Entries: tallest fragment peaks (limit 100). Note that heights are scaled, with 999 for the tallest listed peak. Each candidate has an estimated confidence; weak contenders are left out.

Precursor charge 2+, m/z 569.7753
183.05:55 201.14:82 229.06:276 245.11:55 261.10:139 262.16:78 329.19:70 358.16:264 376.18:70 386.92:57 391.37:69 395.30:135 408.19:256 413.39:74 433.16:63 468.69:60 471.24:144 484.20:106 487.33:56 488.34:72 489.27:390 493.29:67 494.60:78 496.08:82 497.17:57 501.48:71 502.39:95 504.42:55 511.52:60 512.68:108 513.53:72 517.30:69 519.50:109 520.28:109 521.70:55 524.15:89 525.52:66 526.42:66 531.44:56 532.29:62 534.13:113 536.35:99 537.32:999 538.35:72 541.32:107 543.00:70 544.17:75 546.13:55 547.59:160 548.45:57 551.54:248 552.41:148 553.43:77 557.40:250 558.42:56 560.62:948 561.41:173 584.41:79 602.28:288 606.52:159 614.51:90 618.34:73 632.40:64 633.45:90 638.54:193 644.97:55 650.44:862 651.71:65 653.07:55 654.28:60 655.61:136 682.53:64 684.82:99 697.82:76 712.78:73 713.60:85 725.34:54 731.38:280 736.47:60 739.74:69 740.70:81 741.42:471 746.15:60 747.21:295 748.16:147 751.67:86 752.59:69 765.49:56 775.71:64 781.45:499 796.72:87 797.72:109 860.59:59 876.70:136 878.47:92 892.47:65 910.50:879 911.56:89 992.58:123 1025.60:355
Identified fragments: 261.10 y2 +NK, 408.19 y3 +F, 537.32 y4 +E, 650.44 y5 +I, 781.45 y6 +M, 910.50 y7 +E, 1025.60 y8 +D, 229.06 b2 +ID, 358.16 b3 +E, 489.27 b4 +M, 602.28 b5 +I, 731.38 b6 +E, 878.47 b7 +F, 992.58 b8 +N, 520.28 y4-NH3, 632.40 y5-H2O, 892.47 y7-H2O, 471.24 b4-H2O, 584.41 b5-H2O, 201.14 a2, 560.62 precursor-H2O^2, 538.35 y4 isotope, 911.56 y7 isotope
Candidate: IDEMIEFNK
Probability correct: 0.99
Theoretical neutral mass: 1137.5376 Da | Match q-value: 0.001 | Order not fixed by the main ion series: none

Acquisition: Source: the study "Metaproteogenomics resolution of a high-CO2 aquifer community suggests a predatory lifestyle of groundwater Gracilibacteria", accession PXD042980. Sample conditions: organism: groundwater microbial community; material: filtered groundwater biomass; setting: high-CO2 cold-water geyser groundwater; extract: SDS protein extract, in-gel tryptic digest. Peptides were generated by digestion with trypsin. The fragmentation method was CID, and the measurements were made on LTQ Orbitrap Elite. Expect fragment mass errors of up to 0.5 m/z.